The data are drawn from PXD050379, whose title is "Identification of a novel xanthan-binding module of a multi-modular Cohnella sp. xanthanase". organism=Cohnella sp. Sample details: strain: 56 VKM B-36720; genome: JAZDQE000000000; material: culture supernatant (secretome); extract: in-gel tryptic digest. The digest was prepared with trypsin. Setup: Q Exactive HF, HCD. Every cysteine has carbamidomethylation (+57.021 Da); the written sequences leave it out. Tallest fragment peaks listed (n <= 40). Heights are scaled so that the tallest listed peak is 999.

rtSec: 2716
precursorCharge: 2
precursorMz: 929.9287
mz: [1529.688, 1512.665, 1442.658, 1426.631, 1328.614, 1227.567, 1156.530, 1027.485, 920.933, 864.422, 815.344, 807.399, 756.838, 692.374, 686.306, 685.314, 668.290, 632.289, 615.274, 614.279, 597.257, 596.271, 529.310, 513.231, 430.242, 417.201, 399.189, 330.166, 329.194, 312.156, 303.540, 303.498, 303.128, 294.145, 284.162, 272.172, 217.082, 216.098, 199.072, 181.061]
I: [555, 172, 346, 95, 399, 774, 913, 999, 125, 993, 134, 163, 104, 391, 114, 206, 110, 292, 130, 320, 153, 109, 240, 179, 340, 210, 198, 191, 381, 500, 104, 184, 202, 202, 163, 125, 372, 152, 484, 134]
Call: (ac)-SSISNTAEYGDYVTGPR, probability 0.85; else something else, probability 0.15
PTMs: acetylation on the N-terminus
Elemental formula: C79H119N21O31
Error: +2.6 ppm
Bonds covered: 14 of 16
Protein: Ketol-acid reductoisomerase (NADP(+)) (ilvC, A0ABT6TK08)
Observed mass: 1857.843 Da
Fragment assignments: {"b(2)-H2O": 199.072, "int(NT)": 216.098, "b(2)": 217.082, "y(2)": 272.172, "int(SNT)": 303.128, "b(3)-H2O": 312.156, "y(3)": 329.194, "b(3)": 330.166, "b(4)-H2O": 399.189, "b(4)": 417.201, "y(4)": 430.242, "b(5)-H2O": 513.231, "y(5)": 529.310, "b(6)": 632.289, "b(7)-H2O": 685.314, "b(7)-NH3": 686.306, "y(6)": 692.374, "y(14)-NH3++": 756.838, "y(7)": 807.399, "b(8)-NH3": 815.344, "y(8)": 864.422, "y(9)": 1027.485, "y(10)": 1156.530, "y(11)": 1227.567, "y(12)": 1328.614, "y(13)": 1442.658, "b(14)-H2O": 1512.665, "y(14)": 1529.688}